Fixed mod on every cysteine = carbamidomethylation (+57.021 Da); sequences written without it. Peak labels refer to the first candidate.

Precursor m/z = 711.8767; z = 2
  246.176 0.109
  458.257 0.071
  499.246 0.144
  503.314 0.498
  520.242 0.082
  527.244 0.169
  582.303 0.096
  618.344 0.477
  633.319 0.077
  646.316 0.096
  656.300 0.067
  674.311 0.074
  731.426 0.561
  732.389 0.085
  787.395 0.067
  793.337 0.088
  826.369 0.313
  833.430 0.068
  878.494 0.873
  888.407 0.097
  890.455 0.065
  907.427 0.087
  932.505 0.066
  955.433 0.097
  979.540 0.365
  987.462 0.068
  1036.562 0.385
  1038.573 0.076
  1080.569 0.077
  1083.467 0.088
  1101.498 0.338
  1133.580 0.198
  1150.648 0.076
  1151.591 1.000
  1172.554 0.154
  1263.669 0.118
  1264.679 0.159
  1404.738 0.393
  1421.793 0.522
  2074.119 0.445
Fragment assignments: [(1151.591, "y11"), (878.494, "y8"), (731.426, "y7"), (503.314, "y5"), (618.344, "y6"), (1036.562, "y10"), (979.540, "y9"), (1133.580, "y11-H2O"), (527.244, "b6-H2O"), (1264.679, "y12"), (674.311, "b7-H2O"), (787.395, "b8-H2O")]
Hits:
#1 GTIDGTFLDSGIVK 0.99
Mods: none
Elemental formula: C63H103N15O22
Mass error: -1.0 ppm
Explained intensity: 54%
Backbone bonds with an ion: 8 of 13
Measured neutral mass: 1421.739 Da

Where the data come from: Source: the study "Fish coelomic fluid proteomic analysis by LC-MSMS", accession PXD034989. Enzyme used for proteolysis: trypsin. Run on timsTOF Pro.